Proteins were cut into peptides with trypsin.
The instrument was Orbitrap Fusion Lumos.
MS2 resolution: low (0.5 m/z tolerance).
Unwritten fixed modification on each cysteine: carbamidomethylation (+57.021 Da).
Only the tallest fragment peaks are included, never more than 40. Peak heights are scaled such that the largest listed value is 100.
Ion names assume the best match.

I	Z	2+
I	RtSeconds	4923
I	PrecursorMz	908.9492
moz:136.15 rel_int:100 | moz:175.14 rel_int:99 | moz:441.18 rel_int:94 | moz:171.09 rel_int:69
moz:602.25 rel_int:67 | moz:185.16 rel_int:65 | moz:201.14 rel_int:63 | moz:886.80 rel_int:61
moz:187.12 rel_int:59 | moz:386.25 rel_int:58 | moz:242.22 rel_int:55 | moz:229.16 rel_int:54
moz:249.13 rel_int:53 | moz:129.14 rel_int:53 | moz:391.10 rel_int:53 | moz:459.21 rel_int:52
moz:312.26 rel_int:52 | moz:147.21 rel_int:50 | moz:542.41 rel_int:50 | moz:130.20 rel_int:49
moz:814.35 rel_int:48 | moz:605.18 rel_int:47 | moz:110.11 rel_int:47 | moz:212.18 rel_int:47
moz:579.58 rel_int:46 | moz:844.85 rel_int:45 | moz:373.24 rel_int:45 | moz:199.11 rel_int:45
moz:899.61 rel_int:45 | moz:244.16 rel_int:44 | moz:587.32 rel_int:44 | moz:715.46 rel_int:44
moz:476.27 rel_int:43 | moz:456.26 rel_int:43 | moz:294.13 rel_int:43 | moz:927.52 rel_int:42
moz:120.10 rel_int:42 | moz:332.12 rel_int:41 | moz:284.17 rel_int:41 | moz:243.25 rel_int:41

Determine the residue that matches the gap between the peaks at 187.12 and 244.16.
Taking the difference yields 57.04, in agreement with glycine (G), residue mass 57.02.

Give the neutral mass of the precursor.
1815.884 Da, from (m/z − 1.00728) × 2.

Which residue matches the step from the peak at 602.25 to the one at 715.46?
Between the peaks lies a gap of 113.21, matching leucine or isoleucine (L/I), for which the residue mass is 113.08.

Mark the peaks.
[(175.14, "y(1)"), (187.12, "b(2)"), (244.16, "b(3)"), (386.25, "y(3)"), (391.10, "b(4)"), (602.25, "y(5)"), (715.46, "y(6)"), (814.35, "y(7)"), (927.52, "y(8)")]

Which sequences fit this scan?
ADGM[Oxidation]LASLDIVITDNPR
Posterior probability: 0.90
Alternative assignments: none close

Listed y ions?
y1, y3, y5, y6, y7 and y8.

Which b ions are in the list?
b2, b3 and b4.